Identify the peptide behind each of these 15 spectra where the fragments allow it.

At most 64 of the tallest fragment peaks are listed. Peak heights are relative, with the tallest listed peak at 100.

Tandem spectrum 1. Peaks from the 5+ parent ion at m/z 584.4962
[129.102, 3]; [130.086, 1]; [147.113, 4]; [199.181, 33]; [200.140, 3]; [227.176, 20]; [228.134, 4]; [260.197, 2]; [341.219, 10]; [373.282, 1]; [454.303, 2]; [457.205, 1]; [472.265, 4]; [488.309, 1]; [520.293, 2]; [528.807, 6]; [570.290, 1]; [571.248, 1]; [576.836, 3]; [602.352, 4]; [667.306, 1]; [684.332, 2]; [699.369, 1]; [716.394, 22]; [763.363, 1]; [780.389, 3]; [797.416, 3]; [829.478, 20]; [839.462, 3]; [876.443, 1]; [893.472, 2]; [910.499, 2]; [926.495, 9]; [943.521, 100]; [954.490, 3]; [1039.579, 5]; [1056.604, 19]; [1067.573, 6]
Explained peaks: -
Sequence: no reliable match
Measured neutral mass: 2917.445 Da

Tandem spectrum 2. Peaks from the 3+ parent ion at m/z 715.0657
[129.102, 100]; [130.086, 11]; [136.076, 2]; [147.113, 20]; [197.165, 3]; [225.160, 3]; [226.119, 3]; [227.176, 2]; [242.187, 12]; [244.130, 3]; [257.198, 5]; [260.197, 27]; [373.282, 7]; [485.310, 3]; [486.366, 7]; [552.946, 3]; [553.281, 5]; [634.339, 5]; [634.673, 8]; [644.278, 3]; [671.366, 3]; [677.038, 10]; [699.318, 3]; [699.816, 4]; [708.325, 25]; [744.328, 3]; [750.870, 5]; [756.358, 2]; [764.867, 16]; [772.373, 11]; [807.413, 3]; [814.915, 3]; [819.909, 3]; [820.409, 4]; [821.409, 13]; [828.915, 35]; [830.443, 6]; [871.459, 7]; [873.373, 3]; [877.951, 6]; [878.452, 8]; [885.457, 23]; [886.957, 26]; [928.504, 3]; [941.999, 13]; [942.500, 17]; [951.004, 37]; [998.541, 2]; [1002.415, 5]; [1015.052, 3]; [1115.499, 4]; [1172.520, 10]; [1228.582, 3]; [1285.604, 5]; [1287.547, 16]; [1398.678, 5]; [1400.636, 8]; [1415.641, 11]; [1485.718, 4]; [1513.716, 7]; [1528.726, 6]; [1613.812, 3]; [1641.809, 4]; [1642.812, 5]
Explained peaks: -
Sequence: unknown
Measured neutral mass: 2142.175 Da

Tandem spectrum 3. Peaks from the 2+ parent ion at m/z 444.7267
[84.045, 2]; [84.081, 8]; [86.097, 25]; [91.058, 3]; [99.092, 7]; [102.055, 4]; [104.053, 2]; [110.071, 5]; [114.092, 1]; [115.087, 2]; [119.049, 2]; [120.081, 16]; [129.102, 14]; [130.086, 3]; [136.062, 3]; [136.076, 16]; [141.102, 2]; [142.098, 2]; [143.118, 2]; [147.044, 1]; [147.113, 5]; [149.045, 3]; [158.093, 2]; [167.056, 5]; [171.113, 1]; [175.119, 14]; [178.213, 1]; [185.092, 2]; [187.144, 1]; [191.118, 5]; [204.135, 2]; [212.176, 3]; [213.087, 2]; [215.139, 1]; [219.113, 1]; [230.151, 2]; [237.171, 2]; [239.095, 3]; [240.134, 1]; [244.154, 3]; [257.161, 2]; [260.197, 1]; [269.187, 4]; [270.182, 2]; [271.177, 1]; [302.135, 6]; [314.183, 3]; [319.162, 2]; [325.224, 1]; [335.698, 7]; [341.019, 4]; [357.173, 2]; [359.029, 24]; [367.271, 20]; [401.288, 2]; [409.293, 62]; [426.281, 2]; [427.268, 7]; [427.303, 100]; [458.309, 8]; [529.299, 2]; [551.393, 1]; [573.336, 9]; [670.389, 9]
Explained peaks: -
Sequence: no confident match
Measured neutral mass: 887.439 Da

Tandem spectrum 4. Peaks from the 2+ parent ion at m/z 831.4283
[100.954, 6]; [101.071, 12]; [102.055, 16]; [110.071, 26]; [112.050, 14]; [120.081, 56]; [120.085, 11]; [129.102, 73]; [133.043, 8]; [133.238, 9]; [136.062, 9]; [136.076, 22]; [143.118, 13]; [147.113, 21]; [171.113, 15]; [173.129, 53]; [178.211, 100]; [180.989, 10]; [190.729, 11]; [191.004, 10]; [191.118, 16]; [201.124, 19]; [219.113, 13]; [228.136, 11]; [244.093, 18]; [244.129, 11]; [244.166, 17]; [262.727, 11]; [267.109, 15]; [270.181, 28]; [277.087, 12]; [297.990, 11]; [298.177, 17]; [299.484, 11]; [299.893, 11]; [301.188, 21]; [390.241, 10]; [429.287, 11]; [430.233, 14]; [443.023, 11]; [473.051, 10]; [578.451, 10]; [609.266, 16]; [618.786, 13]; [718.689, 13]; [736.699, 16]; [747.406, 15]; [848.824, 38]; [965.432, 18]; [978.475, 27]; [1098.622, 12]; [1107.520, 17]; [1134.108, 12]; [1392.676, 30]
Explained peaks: -
Sequence: none found
Measured neutral mass: 1660.842 Da

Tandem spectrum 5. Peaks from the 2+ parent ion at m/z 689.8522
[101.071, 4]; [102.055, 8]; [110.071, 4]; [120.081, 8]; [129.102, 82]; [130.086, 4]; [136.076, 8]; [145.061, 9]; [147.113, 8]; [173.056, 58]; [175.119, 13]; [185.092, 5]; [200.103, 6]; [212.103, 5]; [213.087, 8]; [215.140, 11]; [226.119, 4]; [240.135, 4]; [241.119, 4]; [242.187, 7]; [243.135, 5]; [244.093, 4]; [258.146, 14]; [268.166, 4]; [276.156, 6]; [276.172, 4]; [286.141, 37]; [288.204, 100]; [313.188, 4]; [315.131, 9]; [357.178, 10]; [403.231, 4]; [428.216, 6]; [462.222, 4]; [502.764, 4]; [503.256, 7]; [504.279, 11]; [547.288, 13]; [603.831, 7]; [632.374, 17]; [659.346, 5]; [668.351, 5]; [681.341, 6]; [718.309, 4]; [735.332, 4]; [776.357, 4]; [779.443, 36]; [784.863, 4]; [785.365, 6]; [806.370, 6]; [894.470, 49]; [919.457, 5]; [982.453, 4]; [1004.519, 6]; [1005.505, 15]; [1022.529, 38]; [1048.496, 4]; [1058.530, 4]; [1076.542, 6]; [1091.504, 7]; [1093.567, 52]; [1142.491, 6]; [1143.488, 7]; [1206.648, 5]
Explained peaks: -
Sequence: unassigned
Measured neutral mass: 1377.690 Da

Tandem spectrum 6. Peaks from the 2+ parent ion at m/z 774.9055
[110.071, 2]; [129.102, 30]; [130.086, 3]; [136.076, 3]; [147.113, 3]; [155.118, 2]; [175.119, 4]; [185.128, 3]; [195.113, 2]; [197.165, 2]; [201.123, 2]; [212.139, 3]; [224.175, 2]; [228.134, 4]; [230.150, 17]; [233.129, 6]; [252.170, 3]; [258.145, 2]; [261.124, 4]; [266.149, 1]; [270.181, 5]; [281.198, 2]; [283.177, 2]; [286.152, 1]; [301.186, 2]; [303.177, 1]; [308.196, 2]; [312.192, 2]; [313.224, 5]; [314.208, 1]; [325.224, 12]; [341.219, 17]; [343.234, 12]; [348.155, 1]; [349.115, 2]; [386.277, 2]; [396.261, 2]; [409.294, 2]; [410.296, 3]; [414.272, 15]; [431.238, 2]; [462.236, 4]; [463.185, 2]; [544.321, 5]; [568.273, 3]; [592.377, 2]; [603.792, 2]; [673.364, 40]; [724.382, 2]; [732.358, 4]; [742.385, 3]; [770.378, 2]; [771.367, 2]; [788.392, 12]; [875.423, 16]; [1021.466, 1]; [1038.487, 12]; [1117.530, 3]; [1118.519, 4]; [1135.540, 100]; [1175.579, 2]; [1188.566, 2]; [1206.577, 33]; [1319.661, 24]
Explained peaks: -
Sequence: no confident match
Measured neutral mass: 1547.796 Da

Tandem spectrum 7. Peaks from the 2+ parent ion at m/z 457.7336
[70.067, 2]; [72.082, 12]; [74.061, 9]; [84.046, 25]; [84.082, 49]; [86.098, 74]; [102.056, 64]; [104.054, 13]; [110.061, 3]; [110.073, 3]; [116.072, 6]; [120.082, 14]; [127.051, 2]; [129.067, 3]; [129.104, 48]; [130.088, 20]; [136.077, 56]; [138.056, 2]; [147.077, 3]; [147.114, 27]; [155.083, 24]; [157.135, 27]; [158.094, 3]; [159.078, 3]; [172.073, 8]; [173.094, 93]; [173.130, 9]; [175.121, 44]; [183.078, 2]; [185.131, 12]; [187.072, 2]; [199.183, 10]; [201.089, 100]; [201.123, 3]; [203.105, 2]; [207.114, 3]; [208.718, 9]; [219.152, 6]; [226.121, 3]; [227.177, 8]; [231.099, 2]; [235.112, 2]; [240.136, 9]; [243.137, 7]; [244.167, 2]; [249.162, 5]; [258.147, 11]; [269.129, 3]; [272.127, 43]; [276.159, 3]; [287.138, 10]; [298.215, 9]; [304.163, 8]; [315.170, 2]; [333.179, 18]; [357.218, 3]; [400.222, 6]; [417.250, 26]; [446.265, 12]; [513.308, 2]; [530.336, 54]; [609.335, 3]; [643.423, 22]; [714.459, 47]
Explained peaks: 175.121 y1; 304.163 y2; 417.250 y3; 530.336 y4; 158.094 y1-NH3; 287.138 y2-NH3; 400.222 y3-NH3; 513.308 y4-NH3; 74.061 T immonium; 84.046 E-H2O immonium; 86.098 L/I immonium; 102.056 E immonium
Sequence: IS(ph)TLLER at M+3 [85%] / IST(ph)LLER at M+3 [10%]
Positional isomers that this scan does not fully resolve.
Calculated monoisotopic mass: 910.4525 Da
Share of listed intensity explained: 29%
Measured neutral mass: 913.453 Da (M+3 peak)

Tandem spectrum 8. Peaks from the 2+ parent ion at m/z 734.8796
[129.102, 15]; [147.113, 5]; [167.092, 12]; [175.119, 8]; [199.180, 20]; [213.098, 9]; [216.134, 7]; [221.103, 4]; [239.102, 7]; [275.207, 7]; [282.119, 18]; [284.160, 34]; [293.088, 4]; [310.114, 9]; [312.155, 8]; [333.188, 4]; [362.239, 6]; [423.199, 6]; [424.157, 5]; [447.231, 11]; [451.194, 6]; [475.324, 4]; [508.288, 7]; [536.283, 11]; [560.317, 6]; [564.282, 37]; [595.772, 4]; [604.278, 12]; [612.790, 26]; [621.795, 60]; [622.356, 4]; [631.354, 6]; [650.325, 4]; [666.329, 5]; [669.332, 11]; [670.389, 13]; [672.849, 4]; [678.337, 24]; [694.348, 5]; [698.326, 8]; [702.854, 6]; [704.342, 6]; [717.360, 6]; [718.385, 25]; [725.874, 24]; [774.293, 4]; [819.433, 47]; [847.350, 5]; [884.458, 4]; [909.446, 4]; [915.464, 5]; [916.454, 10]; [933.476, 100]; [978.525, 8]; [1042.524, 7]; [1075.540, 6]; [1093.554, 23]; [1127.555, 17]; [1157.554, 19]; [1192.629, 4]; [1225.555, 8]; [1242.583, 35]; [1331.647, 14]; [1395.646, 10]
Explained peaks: -
Sequence: none found
Measured neutral mass: 1467.745 Da

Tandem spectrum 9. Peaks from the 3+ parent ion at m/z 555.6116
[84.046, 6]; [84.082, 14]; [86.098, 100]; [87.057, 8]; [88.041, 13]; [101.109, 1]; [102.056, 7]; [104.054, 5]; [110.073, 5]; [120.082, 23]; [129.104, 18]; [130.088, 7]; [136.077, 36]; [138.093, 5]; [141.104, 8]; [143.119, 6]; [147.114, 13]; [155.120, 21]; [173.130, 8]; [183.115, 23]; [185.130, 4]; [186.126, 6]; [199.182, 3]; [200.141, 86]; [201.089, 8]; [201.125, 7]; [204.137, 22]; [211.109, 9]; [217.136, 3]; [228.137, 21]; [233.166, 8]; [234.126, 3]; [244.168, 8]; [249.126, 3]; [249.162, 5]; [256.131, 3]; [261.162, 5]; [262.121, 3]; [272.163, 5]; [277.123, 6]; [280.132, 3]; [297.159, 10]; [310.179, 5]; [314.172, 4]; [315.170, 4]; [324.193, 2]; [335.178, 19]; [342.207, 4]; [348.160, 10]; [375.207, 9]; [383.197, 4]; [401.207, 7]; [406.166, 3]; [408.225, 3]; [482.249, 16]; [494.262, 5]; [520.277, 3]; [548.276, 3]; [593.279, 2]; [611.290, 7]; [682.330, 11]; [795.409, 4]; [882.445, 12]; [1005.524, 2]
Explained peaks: -
Sequence: none found
Measured neutral mass: 1663.813 Da

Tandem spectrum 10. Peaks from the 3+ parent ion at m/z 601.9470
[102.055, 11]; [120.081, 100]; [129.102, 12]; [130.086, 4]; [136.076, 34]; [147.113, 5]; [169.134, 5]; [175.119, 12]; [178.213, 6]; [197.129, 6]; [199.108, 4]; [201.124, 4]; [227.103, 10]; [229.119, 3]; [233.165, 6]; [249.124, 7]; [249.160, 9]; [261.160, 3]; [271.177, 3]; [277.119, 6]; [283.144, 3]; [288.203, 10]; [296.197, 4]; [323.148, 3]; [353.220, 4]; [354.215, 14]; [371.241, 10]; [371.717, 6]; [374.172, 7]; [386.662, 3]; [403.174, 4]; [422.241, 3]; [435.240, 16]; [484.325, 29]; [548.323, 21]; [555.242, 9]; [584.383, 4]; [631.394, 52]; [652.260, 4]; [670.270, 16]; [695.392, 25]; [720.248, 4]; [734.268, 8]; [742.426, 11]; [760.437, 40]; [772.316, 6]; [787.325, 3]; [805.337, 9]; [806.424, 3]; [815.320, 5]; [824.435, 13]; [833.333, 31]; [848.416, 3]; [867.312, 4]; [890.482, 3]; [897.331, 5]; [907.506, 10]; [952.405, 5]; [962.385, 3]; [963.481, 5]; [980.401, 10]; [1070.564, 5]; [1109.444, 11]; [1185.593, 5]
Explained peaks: -
Sequence: no confident match
Measured neutral mass: 1802.819 Da

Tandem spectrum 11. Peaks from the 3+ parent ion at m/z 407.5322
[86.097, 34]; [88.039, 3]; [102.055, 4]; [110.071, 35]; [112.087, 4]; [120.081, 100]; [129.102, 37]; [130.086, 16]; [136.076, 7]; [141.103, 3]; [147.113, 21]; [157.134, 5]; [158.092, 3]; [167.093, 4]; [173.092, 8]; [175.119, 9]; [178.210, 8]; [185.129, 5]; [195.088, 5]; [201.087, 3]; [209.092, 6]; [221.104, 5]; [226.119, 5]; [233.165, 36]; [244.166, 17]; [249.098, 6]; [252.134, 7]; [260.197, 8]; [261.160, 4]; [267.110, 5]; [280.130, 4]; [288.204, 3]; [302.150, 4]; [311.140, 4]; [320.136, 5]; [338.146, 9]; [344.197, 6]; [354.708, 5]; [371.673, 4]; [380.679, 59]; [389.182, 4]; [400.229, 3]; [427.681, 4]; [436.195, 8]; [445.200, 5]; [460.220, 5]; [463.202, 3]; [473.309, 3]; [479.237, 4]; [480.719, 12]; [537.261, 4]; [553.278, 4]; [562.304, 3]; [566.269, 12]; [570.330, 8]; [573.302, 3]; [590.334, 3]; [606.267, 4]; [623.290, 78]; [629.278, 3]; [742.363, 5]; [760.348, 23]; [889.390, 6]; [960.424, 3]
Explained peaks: -
Sequence: none found
Measured neutral mass: 1219.575 Da

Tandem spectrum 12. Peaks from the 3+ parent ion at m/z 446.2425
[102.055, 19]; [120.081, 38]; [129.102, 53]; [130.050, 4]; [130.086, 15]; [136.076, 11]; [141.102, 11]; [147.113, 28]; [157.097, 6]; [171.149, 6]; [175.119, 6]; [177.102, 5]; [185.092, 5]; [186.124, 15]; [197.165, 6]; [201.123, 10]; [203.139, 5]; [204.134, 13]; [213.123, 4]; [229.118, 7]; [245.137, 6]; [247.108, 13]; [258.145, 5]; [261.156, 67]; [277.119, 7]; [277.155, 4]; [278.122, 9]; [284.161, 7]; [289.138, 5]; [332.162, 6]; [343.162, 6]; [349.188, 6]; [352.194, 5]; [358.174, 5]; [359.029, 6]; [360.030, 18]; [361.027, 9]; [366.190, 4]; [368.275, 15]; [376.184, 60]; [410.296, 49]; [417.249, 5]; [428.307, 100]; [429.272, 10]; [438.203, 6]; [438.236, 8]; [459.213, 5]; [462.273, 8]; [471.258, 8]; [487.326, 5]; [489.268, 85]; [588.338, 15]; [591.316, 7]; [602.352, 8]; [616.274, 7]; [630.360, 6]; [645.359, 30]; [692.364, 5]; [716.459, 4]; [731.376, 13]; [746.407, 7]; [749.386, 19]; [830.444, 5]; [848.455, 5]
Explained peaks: -
Sequence: unidentified
Measured neutral mass: 1335.706 Da

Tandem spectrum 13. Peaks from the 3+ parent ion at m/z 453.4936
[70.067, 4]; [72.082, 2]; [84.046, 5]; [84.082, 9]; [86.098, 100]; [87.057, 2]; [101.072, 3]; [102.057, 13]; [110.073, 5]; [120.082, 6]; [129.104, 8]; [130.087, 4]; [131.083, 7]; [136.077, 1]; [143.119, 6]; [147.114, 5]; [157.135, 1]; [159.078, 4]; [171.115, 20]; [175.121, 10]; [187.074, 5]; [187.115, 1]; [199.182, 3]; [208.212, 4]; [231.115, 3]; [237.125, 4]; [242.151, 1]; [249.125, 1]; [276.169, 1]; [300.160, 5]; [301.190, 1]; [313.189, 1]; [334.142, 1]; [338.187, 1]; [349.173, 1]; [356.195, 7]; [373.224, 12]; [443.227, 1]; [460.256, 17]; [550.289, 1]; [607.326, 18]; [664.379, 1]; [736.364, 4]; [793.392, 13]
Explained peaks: -
Sequence: unidentified
Measured neutral mass: 1357.459 Da

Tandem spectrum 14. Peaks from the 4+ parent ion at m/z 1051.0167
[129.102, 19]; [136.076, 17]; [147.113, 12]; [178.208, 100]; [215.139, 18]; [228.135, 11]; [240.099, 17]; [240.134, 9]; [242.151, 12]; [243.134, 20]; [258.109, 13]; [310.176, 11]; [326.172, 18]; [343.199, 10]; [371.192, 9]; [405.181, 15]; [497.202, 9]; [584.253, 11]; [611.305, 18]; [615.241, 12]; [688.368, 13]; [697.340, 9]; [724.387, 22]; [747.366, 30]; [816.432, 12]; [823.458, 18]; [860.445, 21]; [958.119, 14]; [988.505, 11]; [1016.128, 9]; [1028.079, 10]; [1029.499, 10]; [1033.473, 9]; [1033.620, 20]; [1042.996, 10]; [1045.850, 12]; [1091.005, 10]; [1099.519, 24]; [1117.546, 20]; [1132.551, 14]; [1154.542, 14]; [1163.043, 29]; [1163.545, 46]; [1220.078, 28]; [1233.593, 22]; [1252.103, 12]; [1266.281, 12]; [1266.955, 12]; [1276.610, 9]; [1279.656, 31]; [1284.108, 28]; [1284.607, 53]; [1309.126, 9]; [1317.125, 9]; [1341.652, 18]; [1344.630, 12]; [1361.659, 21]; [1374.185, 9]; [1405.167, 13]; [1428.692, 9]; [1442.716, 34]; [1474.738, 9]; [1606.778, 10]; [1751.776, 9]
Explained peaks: -
Sequence: no peptide assigned
Measured neutral mass: 4200.038 Da

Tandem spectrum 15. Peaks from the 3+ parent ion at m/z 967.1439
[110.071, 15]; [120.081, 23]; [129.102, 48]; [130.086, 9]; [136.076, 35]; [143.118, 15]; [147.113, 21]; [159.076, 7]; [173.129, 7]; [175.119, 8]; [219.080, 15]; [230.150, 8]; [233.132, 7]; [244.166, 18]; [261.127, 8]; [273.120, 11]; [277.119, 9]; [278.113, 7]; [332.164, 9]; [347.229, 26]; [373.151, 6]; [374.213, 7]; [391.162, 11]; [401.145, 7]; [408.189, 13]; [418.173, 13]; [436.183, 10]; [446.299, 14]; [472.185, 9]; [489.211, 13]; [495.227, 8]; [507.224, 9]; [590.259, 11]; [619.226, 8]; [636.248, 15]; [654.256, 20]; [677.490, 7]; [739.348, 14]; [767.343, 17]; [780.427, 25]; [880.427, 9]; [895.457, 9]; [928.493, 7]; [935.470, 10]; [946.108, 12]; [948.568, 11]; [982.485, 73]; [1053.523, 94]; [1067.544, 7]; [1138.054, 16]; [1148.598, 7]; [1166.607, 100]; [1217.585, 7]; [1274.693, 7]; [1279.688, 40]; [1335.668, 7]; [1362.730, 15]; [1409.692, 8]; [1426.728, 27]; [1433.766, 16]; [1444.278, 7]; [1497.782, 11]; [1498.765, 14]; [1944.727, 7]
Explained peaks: -
Sequence: no peptide assigned
Measured neutral mass: 2898.410 Da

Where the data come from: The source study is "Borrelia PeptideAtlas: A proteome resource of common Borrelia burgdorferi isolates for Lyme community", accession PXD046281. Organism: Borreliella burgdorferi. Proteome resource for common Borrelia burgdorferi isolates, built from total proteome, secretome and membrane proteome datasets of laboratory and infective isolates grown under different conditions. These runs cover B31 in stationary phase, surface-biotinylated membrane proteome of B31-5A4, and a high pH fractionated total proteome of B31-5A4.